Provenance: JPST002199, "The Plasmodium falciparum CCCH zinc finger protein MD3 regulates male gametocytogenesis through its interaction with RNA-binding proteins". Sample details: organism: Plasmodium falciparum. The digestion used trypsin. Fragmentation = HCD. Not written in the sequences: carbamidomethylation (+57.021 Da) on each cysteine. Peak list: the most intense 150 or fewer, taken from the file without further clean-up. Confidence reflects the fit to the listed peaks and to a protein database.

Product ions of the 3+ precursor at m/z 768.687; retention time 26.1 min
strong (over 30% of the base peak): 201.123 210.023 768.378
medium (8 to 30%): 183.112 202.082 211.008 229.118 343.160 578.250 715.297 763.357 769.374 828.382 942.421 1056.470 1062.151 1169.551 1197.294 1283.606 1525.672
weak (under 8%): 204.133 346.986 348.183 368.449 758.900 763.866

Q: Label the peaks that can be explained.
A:
- y3 +SNK, 348.183
- y5 +DD, 578.250
- y6 +H, 715.297
- y7 +L, 828.382
- y8 +N, 942.421
- y9 +N, 1056.470
- y10 +I, 1169.551
- y11 +N, 1283.606
- y13 +NQ, 1525.672
- y13++, 763.357
- b2 +DI, 229.118
- b3 +N, 343.160
- a2, 201.123
- internal NS, 202.082

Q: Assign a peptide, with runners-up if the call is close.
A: DINSTTFNQNINNLHDDSNK, 99%

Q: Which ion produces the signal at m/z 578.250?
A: The signal at m/z 578.250 is annotated y5: the last 5 residues (DDSNK), charge 1+.